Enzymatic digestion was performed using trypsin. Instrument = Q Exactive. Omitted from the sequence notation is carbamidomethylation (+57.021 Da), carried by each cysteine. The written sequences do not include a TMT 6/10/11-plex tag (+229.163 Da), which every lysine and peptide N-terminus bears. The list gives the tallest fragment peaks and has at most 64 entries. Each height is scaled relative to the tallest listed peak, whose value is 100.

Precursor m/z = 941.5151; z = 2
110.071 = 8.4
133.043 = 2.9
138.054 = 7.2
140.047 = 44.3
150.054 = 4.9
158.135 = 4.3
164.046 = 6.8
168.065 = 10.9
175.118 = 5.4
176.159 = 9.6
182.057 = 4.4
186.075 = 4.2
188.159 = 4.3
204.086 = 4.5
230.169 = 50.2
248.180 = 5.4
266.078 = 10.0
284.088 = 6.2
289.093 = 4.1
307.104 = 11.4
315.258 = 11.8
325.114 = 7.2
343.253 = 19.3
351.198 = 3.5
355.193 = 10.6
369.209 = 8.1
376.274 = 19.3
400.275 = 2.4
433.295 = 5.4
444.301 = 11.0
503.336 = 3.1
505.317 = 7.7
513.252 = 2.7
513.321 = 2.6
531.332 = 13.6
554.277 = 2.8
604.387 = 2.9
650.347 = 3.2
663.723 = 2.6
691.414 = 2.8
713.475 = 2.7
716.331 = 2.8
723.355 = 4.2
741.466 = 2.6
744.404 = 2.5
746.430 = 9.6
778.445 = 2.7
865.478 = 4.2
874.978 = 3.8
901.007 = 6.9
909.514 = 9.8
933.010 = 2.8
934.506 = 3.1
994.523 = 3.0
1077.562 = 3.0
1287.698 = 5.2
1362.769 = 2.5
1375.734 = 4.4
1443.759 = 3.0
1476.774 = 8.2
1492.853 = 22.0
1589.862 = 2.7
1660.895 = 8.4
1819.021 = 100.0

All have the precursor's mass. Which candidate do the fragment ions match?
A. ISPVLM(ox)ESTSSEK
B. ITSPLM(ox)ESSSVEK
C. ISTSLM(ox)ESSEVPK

B, which is ITSPLM(ox)ESSSVEK. Ion matches (b and y): 3 for A, 11 for B and 3 for C.

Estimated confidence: 99%
Annotation: 230.17 -> whole tag, 315.26 -> a(1), 343.25 -> b(1), 376.27 -> y(1), 444.30 -> b(2), 503.34 -> a(3), 505.32 -> y(2), 513.32 -> b(3)-H2O, 531.33 -> b(3), 604.39 -> y(3), 691.41 -> y(4), 713.48 -> a(5), 741.47 -> b(5), 778.45 -> y(5), 865.48 -> y(6), 909.51 -> prec-CH4SO++, 994.52 -> y(7), 1077.56 -> y(8)-CH4SO, 1287.70 -> y(10)-CH4SO